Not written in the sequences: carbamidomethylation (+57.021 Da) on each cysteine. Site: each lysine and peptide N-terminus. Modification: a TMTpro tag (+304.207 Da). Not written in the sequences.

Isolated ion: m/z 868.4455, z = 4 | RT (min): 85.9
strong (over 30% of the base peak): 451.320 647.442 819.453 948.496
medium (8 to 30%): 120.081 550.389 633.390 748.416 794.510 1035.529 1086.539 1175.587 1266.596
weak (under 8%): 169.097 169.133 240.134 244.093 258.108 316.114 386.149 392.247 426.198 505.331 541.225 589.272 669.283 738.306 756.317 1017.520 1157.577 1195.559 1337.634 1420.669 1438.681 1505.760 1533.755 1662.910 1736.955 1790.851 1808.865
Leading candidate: SLQDAESCAATLQEPAAGEDQSLFPVK
Posterior probability: 99%
Other possibilities: none found
Modified residues: only the fixed ones; Elemental formula: C137[13C]14H242N34[15N]4O52S; Precursor mass error: -0.1 ppm; Bond coverage: 16 of 26; Neutral mass: 3469.753 Da; Order not fixed by the main ion series: L12-E14, P15-L23
Fragment annotation: 120.081 [immonium F], 169.097 [internal PA], 240.134 [internal PAA], 244.093 [internal QD], 258.108 [internal QE], 316.114 [internal DAE], 392.247 [b1], 426.198 [internal QEPA], 451.320 [y1], 505.331 [b2], 541.225 [internal PAAGED], 550.389 [y2], 633.390 [b3], 647.442 [y3], 748.416 [b4], 794.510 [y4], 819.453 [b5], 948.496 [b6], 1017.520 [b7-H2O], 1035.529 [b7], 1195.559 [b8], 1266.596 [b9], 1337.634 [b10], 1420.669 [b11-H2O], 1438.681 [b11], 1533.755 [b12-H2O], 1662.910 [y13], 1790.851 [b14-H2O], 1808.865 [b14]

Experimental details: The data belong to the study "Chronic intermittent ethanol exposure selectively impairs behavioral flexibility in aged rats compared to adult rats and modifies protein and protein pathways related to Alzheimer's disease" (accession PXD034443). This sample is of Rattus norvegicus origin. Conditions of this sample: material: hippocampus; time: aged (70 weeks old at start); tmt mix: ethanol gavage and water gavage rats; fraction: 18. The proteins were cleaved with trypsin. Instrument | Q Exactive HF.